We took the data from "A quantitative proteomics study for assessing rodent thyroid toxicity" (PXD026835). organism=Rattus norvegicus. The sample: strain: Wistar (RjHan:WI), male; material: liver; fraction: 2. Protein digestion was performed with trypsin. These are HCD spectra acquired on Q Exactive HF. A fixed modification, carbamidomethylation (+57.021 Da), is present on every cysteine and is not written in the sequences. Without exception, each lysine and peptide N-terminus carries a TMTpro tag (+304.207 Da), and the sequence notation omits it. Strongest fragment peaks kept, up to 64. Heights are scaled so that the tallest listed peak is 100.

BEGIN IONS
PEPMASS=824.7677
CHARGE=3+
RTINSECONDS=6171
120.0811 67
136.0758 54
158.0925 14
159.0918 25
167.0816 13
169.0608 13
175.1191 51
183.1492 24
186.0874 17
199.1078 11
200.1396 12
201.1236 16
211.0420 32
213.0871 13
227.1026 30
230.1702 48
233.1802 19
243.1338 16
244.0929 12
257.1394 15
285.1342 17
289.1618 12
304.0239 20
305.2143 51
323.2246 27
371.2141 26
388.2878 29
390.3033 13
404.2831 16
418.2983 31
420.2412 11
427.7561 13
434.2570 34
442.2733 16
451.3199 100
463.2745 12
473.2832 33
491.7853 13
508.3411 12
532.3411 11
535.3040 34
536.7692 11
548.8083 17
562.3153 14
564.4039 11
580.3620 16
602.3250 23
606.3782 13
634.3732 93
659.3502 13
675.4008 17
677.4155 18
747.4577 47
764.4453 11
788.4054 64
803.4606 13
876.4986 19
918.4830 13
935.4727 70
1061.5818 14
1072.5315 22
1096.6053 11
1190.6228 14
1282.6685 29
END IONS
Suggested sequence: ETVLEGQEPLHFWEALGGR
Match confidence: 0.99
Modified residues: only the fixed ones | Error: +1.7 ppm | Explained intensity: 54% | Cleavages seen: 14 of 18 | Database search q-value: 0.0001 | Neutral mass: 2471.281 Da | Residues whose order the peaks leave open: G6-Q7, P9-L10, A15-L16
Peak assignments: {"120.0811": "F immonium", "158.0925": "y(1)-17", "159.0918": "W immonium", "175.1191": "y(1)", "186.0874": "int GQ", "199.1078": "int EP-28", "201.1236": "int TV", "227.1026": "int EP", "243.1338": "int LE", "257.1394": "int HF-28", "285.1342": "int HF", "289.1618": "y(3)", "305.2143": "whole tag", "434.2570": "b(1)", "473.2832": "y(5)", "535.3040": "b(2)", "536.7692": "y(9)^2+", "602.3250": "y(6)", "606.3782": "a(3)", "634.3732": "b(3)", "747.4577": "b(4)", "788.4054": "y(7)", "876.4986": "b(5)", "935.4727": "y(8)", "1061.5818": "b(7)", "1072.5315": "y(9)", "1190.6228": "b(8)", "1282.6685": "y(11)"}